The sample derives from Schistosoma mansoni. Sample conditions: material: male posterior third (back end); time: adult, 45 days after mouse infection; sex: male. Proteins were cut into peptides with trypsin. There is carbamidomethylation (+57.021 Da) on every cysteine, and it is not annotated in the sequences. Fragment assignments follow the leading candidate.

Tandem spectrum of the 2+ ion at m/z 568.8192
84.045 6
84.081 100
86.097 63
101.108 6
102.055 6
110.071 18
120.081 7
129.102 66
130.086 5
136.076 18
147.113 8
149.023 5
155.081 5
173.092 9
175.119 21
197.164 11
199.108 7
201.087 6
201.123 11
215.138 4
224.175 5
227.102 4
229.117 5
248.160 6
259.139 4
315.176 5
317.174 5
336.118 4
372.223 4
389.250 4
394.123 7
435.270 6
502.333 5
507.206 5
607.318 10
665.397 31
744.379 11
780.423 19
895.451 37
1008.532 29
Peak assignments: 175.119: y1; 389.250: y3; 502.333: y4; 665.397: y5; 780.423: y6; 895.451: y7; 1008.532: y8; 259.139: y2-NH3; 372.223: y3-NH3; 224.175: b2-H2O; 101.108: a1; 201.123: internal LD-CO; 215.138: internal LT; 229.117: internal LD; 394.123: internal DDY; 507.206: internal LDDY; 84.081: Imm-K-NH3; 86.097: Imm-L/I; 136.076: Imm-Y
Top candidate: KLDDYLLTR - confident, 99%
Elemental formula: C51H85N13O16
Monoisotopic mass: 1135.6237 Da
Error: +0.1 ppm
Share of listed intensity explained: 64%
Backbone bonds with an ion: 7 of 8
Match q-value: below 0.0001
Source protein: Elongation factor 1-beta, putative (A0A3Q0KDY8)
Protein's organism: Schistosoma mansoni
Observed mass: 1135.624 Da
Stretches of unproven order: L7-T8